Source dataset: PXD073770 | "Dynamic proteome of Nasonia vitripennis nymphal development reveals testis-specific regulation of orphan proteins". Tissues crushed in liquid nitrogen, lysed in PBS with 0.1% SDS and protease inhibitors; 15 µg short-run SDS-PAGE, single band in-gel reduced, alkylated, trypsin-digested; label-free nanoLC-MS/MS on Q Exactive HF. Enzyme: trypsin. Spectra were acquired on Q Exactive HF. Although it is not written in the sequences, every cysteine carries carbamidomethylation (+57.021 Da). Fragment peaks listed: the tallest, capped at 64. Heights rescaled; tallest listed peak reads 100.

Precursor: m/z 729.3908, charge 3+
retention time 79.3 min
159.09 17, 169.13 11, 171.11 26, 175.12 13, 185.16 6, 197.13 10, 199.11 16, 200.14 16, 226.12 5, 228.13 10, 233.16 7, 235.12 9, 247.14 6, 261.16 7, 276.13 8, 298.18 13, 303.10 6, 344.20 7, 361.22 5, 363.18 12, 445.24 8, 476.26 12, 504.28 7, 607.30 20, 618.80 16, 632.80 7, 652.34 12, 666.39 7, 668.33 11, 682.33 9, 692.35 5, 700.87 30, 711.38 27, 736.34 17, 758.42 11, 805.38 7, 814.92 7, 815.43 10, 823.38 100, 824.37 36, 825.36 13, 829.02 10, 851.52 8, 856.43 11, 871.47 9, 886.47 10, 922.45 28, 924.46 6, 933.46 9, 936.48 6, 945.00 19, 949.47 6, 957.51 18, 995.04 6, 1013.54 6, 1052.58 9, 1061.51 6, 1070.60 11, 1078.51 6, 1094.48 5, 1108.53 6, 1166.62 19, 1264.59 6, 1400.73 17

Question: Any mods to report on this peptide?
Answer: Nope.

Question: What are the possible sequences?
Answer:
- TPVFIVEPHNEVLPYIYR	very strong, 99%

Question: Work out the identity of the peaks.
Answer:
171.11 → a2
175.12 → y1
199.11 → b2
298.18 → b3
344.20 → internal-PVF
445.24 → b4
652.34 → y10++
692.35 → y11-NH3++
700.87 → y11++
711.38 → y5
814.92 → y13++
815.43 → y13++ 13C
871.47 → y14++
936.48 → y15-NH3++
945.00 → y15++
1052.58 → y8
1166.62 → y9
1400.73 → y11
Looks chimeric with: GLEDKKYDEWVSEMIGMR, 3+, precursor 729.35. Ions: y3 363.18, y4 476.26, y5 607.30, y6 736.34, y7 823.38, y8 922.45, b8 949.47, b9 1078.51, y9 1108.53, b10 1264.59